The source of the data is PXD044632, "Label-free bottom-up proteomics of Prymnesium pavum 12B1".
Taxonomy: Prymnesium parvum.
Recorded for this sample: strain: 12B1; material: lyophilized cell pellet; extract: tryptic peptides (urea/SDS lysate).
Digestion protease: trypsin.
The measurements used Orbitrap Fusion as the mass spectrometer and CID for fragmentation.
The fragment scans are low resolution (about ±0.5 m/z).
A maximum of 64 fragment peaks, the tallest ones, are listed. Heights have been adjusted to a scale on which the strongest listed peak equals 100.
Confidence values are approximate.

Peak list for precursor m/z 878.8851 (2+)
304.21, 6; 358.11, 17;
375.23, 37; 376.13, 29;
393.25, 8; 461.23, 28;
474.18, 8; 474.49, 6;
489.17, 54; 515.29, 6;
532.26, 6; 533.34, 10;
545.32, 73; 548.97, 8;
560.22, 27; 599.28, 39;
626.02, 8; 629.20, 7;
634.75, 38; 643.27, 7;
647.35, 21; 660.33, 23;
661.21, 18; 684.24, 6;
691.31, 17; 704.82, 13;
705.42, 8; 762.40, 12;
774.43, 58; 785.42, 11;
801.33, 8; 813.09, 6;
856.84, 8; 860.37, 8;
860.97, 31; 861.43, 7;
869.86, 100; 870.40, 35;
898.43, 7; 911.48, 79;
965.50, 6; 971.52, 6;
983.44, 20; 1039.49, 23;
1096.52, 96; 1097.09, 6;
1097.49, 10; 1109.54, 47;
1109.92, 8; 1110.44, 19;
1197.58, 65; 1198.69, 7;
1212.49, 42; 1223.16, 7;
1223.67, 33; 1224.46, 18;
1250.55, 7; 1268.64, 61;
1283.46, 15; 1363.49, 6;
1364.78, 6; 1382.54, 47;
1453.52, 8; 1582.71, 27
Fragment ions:
m/z 304.21: y2
m/z 358.11: b3-H2O
m/z 375.23: y3
m/z 376.13: b3
m/z 461.23: a4
m/z 474.18: y4
m/z 489.17: b4
m/z 532.26: a5
m/z 545.32: y5
m/z 548.97: y10++
m/z 560.22: b5
m/z 599.28: y11++
m/z 626.02: y12-H2O++
m/z 634.75: y12++
m/z 643.27: b6-H2O
m/z 660.33: y6
m/z 691.31: y13++
m/z 774.43: y7
m/z 869.86: p-H2O++
m/z 911.48: y8
m/z 965.50: b9-H2O
m/z 983.44: b9
m/z 1039.49: y9
m/z 1096.52: y10
m/z 1097.49: b10
m/z 1197.58: y11
m/z 1198.69: y11 13C
m/z 1212.49: b11
m/z 1250.55: y12-H2O
m/z 1268.64: y12
m/z 1283.46: b12
m/z 1382.54: b13
m/z 1453.52: b14
m/z 1582.71: b15
Hits:
1) C(+39.99)TMIATGQHNDAVAER (confidence 70%)
Measured neutral mass: 1755.756 Da